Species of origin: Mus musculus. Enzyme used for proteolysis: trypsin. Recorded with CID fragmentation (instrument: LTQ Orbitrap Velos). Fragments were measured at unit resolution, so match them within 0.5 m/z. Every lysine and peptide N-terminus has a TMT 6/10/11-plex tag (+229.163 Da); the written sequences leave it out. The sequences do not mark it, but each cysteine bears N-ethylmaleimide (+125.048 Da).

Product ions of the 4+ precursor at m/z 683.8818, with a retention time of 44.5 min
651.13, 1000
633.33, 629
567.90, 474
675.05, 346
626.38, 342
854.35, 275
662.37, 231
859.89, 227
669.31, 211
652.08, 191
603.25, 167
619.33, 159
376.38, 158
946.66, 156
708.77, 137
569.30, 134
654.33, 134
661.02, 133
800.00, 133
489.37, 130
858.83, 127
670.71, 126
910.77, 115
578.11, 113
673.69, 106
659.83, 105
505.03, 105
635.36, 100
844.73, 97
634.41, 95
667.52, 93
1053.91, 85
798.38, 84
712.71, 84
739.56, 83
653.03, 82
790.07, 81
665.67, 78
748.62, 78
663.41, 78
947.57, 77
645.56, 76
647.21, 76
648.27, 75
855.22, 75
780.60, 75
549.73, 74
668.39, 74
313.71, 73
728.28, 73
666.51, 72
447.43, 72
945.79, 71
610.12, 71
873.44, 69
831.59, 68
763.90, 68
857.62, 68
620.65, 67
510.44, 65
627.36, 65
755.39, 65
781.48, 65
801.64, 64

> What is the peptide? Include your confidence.
GFNKNDAPLYEINGDHLK (high)

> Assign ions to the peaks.
567.90 b6++; 626.38 y3+; 854.35 b11++; 376.38 y1+; 708.77 b9++; 800.00 y12++; 489.37 y2+; 578.11 y8++; 659.83 y9++; 1053.91 b15++; 798.38 y5+; 790.07 b10++; 313.71 y3++; 857.62 y13++; 627.36 y3+ M+1

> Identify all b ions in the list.
b6, b9, b10, b11 and b15.

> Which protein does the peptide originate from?
Glypican-4 (Gpc4, P51655), residues 41 to 58.